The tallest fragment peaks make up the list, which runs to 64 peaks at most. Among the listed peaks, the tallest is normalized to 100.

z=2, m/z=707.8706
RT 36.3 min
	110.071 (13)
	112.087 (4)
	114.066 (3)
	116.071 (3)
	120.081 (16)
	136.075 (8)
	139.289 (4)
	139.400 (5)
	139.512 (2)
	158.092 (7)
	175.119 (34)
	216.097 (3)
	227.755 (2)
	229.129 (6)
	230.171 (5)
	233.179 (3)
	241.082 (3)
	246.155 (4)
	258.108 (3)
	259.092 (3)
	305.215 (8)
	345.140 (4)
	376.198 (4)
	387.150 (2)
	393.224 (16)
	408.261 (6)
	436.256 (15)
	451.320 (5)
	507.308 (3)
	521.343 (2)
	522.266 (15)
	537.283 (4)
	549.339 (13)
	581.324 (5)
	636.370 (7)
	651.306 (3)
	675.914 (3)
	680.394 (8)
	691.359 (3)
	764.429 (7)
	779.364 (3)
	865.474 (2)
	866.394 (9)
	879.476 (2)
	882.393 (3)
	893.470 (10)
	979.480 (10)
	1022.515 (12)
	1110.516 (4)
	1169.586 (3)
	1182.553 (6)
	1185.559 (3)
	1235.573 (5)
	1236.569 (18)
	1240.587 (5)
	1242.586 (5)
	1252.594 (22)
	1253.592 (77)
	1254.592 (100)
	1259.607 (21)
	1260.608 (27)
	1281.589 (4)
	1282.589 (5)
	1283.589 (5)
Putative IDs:
#1 [+304.2071]-MISQEEFAR - 0.99
Mods: a TMTpro tag on the N-terminus
Monoisotopic mass: 1413.7247 Da
Mass error: +1.4 ppm
Explained intensity: 36%
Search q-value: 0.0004
Peak identities:
ion	m/z
immonium R-NH3	112.087
immonium F	120.081
y(1)-NH3+	158.092
y(1)+	175.119
y(2)-NH3+	229.129
y(2)+	246.155
cleaved tag	305.215
internal-SQE	345.140
y(3)-NH3+	376.198
internal-QEE	387.150
y(3)+	393.224
a(1)+	408.261
b(1)+	436.256
a(2)+	521.343
y(4)+	522.266
b(2)+	549.339
b(3)+	636.370
y(5)+	651.306
b(4)+	764.429
y(6)+	779.364
a(5)+	865.474
y(7)+	866.394
b(5)+	893.470
y(8)+	979.480
b(6)+	1022.515
b(7)+	1169.586

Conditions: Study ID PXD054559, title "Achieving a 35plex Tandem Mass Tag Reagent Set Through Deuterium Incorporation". The sample analysed here came from Homo sapiens. Sample details: material: cells. The enzyme used for digestion was trypsin. Peptides were fragmented with HCD.